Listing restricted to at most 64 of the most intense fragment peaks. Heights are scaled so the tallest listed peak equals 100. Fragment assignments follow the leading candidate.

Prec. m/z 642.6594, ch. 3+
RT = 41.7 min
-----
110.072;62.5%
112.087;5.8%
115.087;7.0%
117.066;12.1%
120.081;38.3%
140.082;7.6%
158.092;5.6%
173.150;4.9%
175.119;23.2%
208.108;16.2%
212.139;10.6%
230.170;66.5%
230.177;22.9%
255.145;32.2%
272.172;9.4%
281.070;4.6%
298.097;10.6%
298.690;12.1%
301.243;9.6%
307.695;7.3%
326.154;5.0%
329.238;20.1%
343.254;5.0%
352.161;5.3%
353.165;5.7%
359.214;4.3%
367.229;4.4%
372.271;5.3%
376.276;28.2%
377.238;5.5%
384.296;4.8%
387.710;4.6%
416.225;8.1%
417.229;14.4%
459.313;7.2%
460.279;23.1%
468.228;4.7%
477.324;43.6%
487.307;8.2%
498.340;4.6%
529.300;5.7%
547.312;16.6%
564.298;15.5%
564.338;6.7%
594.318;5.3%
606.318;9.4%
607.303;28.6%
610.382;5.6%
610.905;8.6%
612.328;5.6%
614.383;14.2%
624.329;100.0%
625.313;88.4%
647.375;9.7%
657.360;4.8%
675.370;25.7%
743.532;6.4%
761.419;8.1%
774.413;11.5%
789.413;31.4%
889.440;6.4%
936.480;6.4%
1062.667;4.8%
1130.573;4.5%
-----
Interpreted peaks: 376.28 -> y1, 477.32 -> y2, 614.38 -> y3, 307.70 -> y3²⁺, 774.41 -> y4, 387.71 -> y4²⁺, 889.44 -> y5, 329.24 -> b1, 460.28 -> b2, 547.31 -> b3, 675.37 -> b4, 789.41 -> b5, 936.48 -> b6, 459.31 -> y2-H2O, 298.69 -> y3-H2O²⁺, 529.30 -> b3-H2O, 657.36 -> b4-H2O, 301.24 -> a1, 647.38 -> a4, 761.42 -> a5, 110.07 -> imm. H, 120.08 -> imm. F, 230.17 -> intact tag
Likeliest peptide: (tmt)-VMSQNFTN(deam)C(cam)HTK(tmt)
ID confidence: 0.99
Could also be: none close
Chemical formula: C76[13C]8H134N20[15N]2O25S2
Theoretical neutral mass: 1924.9541 Da
Precursor mass error: +1.2 ppm
Intensity explained: 46%
Bonds covered: 11 of 11
Protein: Ras GTPase-activating protein-binding protein 1 (G3BP1, Q13283)
Order taken from the database: none

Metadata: Species: Homo sapiens. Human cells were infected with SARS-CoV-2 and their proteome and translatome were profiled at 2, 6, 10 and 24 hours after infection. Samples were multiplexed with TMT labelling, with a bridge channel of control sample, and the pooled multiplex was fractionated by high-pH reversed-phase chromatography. Sample conditions: run type: fraction series; material: cells; fraction: 7. Peptides were generated by digestion with trypsin. MS/MS on Q Exactive HF, fragmentation by HCD.